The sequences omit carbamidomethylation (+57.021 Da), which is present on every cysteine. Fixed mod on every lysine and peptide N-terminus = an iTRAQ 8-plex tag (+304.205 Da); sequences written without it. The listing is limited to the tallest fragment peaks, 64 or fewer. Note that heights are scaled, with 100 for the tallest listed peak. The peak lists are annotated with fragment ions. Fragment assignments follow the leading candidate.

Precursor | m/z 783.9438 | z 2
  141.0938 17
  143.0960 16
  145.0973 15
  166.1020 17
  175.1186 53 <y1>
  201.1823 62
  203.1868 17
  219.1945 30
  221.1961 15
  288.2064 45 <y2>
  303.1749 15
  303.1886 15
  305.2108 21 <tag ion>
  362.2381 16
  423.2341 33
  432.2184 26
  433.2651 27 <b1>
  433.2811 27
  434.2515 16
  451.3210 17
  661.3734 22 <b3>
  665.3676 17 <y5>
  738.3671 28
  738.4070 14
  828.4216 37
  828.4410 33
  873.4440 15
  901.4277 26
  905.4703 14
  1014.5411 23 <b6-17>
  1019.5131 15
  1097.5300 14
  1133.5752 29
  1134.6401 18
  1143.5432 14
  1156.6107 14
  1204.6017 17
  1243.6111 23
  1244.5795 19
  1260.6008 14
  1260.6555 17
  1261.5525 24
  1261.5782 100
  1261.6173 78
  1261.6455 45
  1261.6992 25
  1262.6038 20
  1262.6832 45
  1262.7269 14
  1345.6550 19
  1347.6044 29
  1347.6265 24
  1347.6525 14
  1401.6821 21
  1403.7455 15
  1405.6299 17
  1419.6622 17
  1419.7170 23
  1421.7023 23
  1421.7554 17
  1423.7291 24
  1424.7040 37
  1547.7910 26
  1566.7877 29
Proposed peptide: QEVLQETFIR
Assignment confidence: probable, 90%
Mods: only the fixed ones
Molecular formula: C63[13C]7H115N18[15N]O21
Explained intensity: 13%
Backbone bonds with an ion: 5 of 9
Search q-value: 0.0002
From protein: RAVE complex protein Rav1 C-terminal domain-containing protein (DMXL2, A0ABI7ZRS9)
Position in protein: 2621-2630
Organism: Felis catus
Order not fixed by the main ion series: E2-V3, L4-Q5, E6-F8

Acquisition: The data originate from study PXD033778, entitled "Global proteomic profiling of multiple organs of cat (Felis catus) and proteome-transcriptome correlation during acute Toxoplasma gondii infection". The sample was sourced from Felis catus. Cleaved with trypsin. The peptides were measured on TripleTOF 5600.